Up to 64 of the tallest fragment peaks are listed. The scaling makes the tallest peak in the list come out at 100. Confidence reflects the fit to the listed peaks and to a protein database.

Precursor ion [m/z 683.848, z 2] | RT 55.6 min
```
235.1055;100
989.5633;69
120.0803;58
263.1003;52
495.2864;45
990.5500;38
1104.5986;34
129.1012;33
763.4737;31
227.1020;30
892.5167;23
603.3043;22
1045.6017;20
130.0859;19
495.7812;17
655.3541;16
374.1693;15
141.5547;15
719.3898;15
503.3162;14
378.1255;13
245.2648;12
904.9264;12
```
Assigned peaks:
y(5) 503.3162
y(7) 763.4737
y(8) 892.5167
y(9) 989.5633
y(9)^2 495.2864
y(10) 1104.5986
b(2) 263.1003
b(3) 378.1255
y(1)-H2O 129.1012
y(1)-NH3 130.0859
a(2) 235.1055
internal-PE 227.1020
internal-PEF 374.1693
imm(F) 120.0803
Proposed peptides:
  DFDPEFIGVSLK (high)
PTMs: none
Molecular formula: C64H95N13O20
Share of listed intensity explained: 76%
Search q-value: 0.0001
Observed mass: 1365.681 Da
Order taken from the database: D1-F2, F6-I7, G8-K12

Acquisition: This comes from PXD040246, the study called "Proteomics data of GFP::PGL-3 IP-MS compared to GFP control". The sample was prepared from Caenorhabditis elegans. Conditions of this sample: material: embryos; treatment: heat stress (26 °C); extract: GFP-Trap immunoprecipitation. The protease used was trypsin. Which instrument and fragmentation? Orbitrap Exploris 480 and HCD.